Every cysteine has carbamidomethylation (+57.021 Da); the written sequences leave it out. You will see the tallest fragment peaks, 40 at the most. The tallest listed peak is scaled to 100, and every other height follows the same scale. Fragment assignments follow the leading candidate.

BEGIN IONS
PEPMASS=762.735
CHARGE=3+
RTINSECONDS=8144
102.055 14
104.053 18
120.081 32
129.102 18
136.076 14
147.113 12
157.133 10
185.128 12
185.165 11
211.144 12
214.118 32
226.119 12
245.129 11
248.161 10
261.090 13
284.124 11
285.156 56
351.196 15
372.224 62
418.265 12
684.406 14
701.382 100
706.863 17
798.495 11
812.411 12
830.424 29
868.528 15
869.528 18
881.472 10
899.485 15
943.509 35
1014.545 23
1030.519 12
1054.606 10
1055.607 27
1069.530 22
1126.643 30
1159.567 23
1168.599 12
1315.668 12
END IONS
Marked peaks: 147.113 = y1 +K; 418.265 = y4 +SLA; 701.382 = y7 +PAD; 351.196 = y7²⁺; 830.424 = y8 +E; 943.509 = y9 +L; 1014.545 = y10 +A; 899.485 = b8; 1030.519 = b9 +M; 1159.567 = b10 +E; 129.102 = y1-H2O; 812.411 = y8-H2O; 881.472 = b8-H2O; 185.165 = a2; 284.124 = PAD internal; 102.055 = imm. E; 104.053 = imm. M
Top candidate: VLQTQDTLMELALEPADSLAK - fairly high
PTMs: none
Formula: C99H168N24O35S
Calculated mass: 2285.1825 Da
Intensity explained: 44%
Backbone bonds with an ion: 9 of 20
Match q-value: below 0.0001
Protein: Transmembrane protein 72 (Tmem72, Q8C3K5)
Precursor neutral mass: 2285.183 Da
Apparently also in the isolation window: VNAIAWALAQIPQK [z=2] - 214.118 = b2; 285.156 = b3; 372.224 = y3; 684.406 = y6; 868.528 = y8; 1054.606 = y9

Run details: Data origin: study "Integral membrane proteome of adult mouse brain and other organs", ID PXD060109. Sample organism: Mus musculus. Proteins were digested with trypsin.